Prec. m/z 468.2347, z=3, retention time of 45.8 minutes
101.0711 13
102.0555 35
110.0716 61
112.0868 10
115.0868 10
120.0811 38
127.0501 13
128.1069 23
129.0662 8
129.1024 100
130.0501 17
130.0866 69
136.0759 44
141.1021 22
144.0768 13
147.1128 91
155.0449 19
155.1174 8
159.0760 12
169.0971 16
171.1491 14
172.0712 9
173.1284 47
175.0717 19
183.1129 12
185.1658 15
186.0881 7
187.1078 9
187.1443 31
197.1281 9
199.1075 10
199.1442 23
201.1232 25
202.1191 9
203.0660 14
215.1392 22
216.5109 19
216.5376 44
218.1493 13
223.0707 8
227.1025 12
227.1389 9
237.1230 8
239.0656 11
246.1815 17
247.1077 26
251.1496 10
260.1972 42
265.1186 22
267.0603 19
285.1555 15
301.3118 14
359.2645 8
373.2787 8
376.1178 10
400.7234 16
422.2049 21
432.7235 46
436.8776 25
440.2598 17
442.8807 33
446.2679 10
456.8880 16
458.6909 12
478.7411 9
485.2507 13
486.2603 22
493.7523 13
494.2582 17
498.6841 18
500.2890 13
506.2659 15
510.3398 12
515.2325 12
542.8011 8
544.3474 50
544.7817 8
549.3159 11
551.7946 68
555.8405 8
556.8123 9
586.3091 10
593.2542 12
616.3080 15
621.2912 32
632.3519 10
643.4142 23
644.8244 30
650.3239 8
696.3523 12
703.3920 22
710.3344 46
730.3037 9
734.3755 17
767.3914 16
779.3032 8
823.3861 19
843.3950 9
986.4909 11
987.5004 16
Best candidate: NGECFRADHLLK (very strong)
Formula: C60H95N19O18S | Error: -0.0 ppm | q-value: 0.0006 | Measured neutral mass: 1401.682 Da | Order not shown by the fragments: F5-D8
Ion assignments:
- y1, 147.1128
- y2, 260.1972
- y3, 373.2787
- y3^2, 187.1443
- y4, 510.3398
- y8^2, 500.2890
- y9^2, 551.7946
- y10^2, 616.3080
- y11^2, 644.8244
- b2, 172.0712
- y1-H2O, 129.1024
- y1-NH3, 130.0866
- b2-NH3, 155.0449
- a2, 144.0768
- imm E, 102.0555
- imm H, 110.0716
- imm R-NH3, 112.0868
- imm F, 120.0811

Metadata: Species: Mus musculus. Brain regions lysed in SDS; MED FASP digestion with LysC then trypsin without cysteine alkylation; LC-MS/MS on Q Exactive HF; MaxQuant analysis with total protein approach quantification. Experimental condition: strain: C57BL/10J; extract: SDS lysate, MED FASP LysC and trypsin digest. The proteins were cleaved with trypsin. The mass spectrometer used was Q Exactive HF, with HCD as the fragmentation method.